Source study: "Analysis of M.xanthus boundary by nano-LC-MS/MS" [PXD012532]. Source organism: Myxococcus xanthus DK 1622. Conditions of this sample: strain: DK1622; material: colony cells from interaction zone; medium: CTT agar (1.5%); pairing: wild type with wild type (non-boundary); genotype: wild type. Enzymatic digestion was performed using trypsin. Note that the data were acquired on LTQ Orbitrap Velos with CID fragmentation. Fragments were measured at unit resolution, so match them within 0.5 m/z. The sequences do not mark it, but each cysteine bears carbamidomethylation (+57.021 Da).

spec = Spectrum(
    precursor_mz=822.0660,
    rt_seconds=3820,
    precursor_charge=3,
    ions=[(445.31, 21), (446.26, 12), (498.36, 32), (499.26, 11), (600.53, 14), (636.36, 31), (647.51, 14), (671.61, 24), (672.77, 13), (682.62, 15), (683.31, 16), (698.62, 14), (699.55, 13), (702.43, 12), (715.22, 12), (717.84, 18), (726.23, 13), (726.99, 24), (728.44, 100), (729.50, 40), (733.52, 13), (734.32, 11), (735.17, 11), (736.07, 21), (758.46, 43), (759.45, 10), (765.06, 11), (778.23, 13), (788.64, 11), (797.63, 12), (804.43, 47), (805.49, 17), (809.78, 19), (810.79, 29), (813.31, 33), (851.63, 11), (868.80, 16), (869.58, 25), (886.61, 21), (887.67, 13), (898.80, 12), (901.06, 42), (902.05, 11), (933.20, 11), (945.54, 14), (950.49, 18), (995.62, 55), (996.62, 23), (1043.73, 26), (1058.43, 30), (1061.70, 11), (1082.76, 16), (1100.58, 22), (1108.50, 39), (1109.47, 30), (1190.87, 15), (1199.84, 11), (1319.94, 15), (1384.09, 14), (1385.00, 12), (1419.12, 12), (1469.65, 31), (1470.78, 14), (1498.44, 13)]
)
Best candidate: FTTNTVYEHCESPGLGAGVTVPK 99%
Chemical formula: C108H166N28O36S | Precursor mass error: +0.9 ppm | Intensity explained: 41% | Peptide ends: one end was not made by the enzyme
What each peak is:
- 600.53: y6
- 671.61: y7
- 728.44: y8
- 898.80: y10
- 995.62: y11
- 498.36: y11 2+
- 1082.76: y12
- 901.06: y17 2+
- 950.49: y18 2+
- 1058.43: y20 2+
- 1108.50: y21 2+
- 1469.65: b12
- 868.80: b15 2+
- 933.20: b17 2+
- 1061.70: b20 2+
- 672.77: y7 isotope
- 729.50: y8 isotope
- 996.62: y11 isotope
- 1470.78: b12 isotope